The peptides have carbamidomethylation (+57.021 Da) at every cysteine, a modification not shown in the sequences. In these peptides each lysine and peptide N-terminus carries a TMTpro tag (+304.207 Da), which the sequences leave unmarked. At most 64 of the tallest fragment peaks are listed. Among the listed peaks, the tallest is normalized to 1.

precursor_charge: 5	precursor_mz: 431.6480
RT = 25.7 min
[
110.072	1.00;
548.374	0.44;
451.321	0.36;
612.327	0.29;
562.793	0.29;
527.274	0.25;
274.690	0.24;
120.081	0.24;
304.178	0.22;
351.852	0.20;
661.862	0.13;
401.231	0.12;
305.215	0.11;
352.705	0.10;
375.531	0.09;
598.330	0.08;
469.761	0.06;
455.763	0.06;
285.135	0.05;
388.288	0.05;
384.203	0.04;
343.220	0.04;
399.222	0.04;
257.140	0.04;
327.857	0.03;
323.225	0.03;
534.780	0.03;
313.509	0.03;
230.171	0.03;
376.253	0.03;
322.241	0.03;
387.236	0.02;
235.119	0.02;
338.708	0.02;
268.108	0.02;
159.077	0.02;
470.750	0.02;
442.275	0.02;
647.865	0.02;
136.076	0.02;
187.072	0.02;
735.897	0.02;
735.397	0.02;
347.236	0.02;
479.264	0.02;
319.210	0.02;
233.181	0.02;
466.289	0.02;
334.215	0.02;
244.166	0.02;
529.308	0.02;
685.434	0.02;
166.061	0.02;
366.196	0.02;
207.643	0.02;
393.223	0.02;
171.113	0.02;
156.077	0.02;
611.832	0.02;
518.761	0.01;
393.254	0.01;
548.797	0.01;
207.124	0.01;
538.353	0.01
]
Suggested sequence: RENPHDAVVFHPK (prob. 0.99)
PTMs: only the fixed ones; Calculated monoisotopic mass: 2153.1991 Da; Precursor mass error: +2.1 ppm; Explained intensity: 81%; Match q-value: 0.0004; Protein match: Porphobilinogen deaminase (HMBS, P08397); Residues: 116-128; Organism: Homo sapiens; Measured neutral mass: 2153.204 Da; Stretches of unproven order: R1-N3
Peak labels:
[
110.072	1.00 "immonium H";
548.374	0.44 "y2";
451.321	0.36 "y1";
612.327	0.29 "b8^2";
562.793	0.29 "b7^2";
527.274	0.25 "b6^2";
274.690	0.24 "y2^2";
120.081	0.24 "immonium F";
304.178	0.22 "?";
351.852	0.20 "b6^3";
661.862	0.13 "b9^2";
401.231	0.12 "b4^2";
305.215	0.11 "whole tag";
352.705	0.10 "b3^2";
375.531	0.09 "b7^3";
598.330	0.08 "?";
469.761	0.06 "b5^2";
455.763	0.06 "?";
285.135	0.05 "internal FH";
388.288	0.05 "?";
384.203	0.04 "internal VFH";
343.220	0.04 "y3^2";
399.222	0.04 "?";
257.140	0.04 "internal FH-28";
327.857	0.03 "?";
323.225	0.03 "?";
534.780	0.03 "?";
313.509	0.03 "b5^3";
230.171	0.03 "?";
376.253	0.03 "?";
322.241	0.03 "?";
387.236	0.02 "?";
235.119	0.02 "internal PH";
338.708	0.02 "?";
268.108	0.02 "?";
159.077	0.02 "internal DA-28";
470.750	0.02 "?";
442.275	0.02 "?";
647.865	0.02 "?";
136.076	0.02 "?";
187.072	0.02 "internal DA";
735.897	0.02 "b10^2 isotope";
735.397	0.02 "b10^2";
347.236	0.02 "?";
479.264	0.02 "?";
319.210	0.02 "?";
233.181	0.02 "?";
466.289	0.02 "y5^2";
334.215	0.02 "?";
244.166	0.02 "?";
529.308	0.02 "?";
685.434	0.02 "y3";
166.061	0.02 "?";
366.196	0.02 "?";
207.643	0.02 "?";
393.223	0.02 "?";
171.113	0.02 "internal AV";
156.077	0.02 "?";
611.832	0.02 "?";
518.761	0.01 "b6-17^2";
393.254	0.01 "?";
548.797	0.01 "?";
207.124	0.01 "internal PH-28";
538.353	0.01 "?"
]

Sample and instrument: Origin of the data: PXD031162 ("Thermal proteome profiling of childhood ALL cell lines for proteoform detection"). The sample was sourced from Homo sapiens. Recorded for this sample: material: cells; health: childhood B cell precursor acute lymphoblastic leukemia; extract: soluble protein after heat treatment; fraction: 55. The peptides result from digestion with trypsin. Instrument: Q Exactive HF (fragmentation by HCD).